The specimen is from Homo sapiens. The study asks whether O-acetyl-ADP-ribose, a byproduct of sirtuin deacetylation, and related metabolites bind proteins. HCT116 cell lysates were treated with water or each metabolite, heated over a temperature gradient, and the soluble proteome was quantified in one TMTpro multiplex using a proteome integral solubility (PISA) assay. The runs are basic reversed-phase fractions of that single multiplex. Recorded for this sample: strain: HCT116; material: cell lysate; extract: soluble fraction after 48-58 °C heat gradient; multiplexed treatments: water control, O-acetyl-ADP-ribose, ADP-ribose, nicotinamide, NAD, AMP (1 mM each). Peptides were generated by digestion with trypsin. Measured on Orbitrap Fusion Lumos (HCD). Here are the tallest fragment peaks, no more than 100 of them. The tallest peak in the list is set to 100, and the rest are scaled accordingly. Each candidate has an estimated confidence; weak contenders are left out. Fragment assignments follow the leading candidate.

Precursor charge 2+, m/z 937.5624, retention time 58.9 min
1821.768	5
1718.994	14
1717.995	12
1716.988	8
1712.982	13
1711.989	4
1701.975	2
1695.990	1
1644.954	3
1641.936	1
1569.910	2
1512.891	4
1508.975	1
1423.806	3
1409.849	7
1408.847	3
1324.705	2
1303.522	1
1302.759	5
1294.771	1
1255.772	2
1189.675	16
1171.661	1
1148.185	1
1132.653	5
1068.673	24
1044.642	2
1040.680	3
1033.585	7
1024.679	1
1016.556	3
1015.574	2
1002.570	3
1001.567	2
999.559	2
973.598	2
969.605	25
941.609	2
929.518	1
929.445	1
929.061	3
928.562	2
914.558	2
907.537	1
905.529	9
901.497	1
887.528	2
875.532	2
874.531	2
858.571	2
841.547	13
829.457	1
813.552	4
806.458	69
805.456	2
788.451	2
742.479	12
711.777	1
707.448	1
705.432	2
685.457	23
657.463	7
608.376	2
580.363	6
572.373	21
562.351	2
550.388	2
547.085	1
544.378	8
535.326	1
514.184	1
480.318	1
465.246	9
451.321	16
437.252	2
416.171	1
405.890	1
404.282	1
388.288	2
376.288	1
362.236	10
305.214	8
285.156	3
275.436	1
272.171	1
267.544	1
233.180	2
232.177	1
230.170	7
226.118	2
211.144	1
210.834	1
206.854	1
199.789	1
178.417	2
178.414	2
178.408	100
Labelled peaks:
211.144: internal-PL
285.156: internal-GVQ
305.214: tag ion
362.236: b1
451.321: y1
480.318: internal-PLIGV
544.378: a3
562.351: y2-H2O
572.373: b3
580.363: y2
608.376: internal-PLIGVQ
657.463: a4
685.457: b4
742.479: b5
788.451: y4-H2O
806.458: y4
813.552: a6
841.547: b6
905.529: y5
928.562: prec-H2O^2+
929.061: prec-NH3^2+
941.609: a7
969.605: b7
1015.574: y6-H2O
1016.556: y6-NH3
1033.585: y6
1040.680: a8
1068.673: b8
1132.653: y7
1171.661: y8-H2O
1189.675: y8
1294.771: b10
1302.759: y9
1423.806: b11
1512.891: y11
Call: (tmtpro)-GPLIGVQVPEEK(tmtpro), 99%
Modified residues: a TMTpro tag on the N-terminus and a TMTpro tag on K12; Calculated monoisotopic mass: 1873.1170 Da; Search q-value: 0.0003; Protein match: Glutathione S-transferase theta-2B (GSTT2B, P0CG30); Protein's organism: Homo sapiens; Neutral mass: 1873.110 Da; Order not shown by the fragments: P2-L3, P9-E10